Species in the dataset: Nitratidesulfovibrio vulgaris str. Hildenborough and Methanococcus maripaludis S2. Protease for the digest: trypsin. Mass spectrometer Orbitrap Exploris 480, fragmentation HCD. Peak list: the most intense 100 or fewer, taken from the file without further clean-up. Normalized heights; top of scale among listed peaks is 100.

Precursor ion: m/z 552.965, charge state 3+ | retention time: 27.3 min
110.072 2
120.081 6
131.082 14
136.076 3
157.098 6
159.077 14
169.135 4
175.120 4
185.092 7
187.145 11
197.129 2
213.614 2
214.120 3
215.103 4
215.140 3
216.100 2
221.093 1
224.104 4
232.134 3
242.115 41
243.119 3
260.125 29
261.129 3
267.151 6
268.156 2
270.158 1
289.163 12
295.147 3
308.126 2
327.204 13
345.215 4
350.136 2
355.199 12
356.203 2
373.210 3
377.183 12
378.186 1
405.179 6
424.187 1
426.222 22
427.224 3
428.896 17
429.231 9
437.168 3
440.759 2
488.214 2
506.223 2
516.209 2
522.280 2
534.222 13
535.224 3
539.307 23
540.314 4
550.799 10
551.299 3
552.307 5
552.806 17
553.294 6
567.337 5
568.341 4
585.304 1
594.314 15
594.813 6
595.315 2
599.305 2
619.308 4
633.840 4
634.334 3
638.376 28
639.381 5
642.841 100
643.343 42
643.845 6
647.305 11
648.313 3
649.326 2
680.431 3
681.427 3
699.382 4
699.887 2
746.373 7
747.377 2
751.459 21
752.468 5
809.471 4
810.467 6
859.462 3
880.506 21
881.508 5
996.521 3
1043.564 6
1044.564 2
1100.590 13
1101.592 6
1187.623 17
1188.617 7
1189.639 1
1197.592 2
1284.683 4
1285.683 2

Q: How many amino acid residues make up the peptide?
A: Residues: 16.

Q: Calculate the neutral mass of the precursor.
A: 1655.873 Da, which is the difference m/z − 1.00728 multiplied by 3.

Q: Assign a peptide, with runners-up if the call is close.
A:
1. SATIPSGYEIVIHGGR (prob. 0.99)

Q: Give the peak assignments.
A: Imm-H at 110.07, a2 at 131.08, Imm-Y at 136.08, internal PS-28 at 157.10, b2 at 159.08, y1 at 175.12, internal PS at 185.09, internal TI-28 at 187.15, internal TI-18 at 197.13, y4^2 at 213.61, internal TI at 215.14, internal GY at 221.09, b3-18 at 242.12, b3-18+i at 243.12, b3 at 260.13, b3+i at 261.13, y5^2 at 270.16, y3 at 289.16, internal SGY at 308.13, a4 at 345.22, internal GYE at 350.14, b4-18 at 355.20, b4-18+i at 356.20, b4 at 373.21, internal PSGY at 405.18, y4 at 426.22, y4+i at 427.22, internal SGYE at 437.17, y8^2 at 440.76, internal PSGYE at 534.22, internal PSGYE+i at 535.22, y5 at 539.31, y5+i at 540.31, y10^2 at 550.80, y10^2+i at 551.30, y11-18^2 at 585.30, y11^2 at 594.31, y11^2+i at 594.81, y11^2+2i at 595.32, y12-18^2 at 633.84, y12-17^2 at 634.33, y6 at 638.38, y6+i at 639.38, y12^2 at 642.84, y12^2+i at 643.34, y12^2+2i at 643.85, internal PSGYEI at 647.31, internal PSGYEI+i at 648.31, y13^2 at 699.38, y13^2+i at 699.89, y7 at 751.46, y7+i at 752.47, y8 at 880.51, y8+i at 881.51, y9 at 1043.56, y9+i at 1044.56, y10 at 1100.59, y10+i at 1101.59, y11 at 1187.62, y11+i at 1188.62, y12 at 1284.68, y12+i at 1285.68

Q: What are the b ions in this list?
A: b2, b3 and b4.

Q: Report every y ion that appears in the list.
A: y1, y3, y4, y5, y6, y7, y8, y9, y10, y11, y12 and y13.

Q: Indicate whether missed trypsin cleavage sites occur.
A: No missed sites.

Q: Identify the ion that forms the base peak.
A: m/z 642.841 is due to y12^2, that is, the last 12 residues (PSGYEIVIHGGR), charge 2+.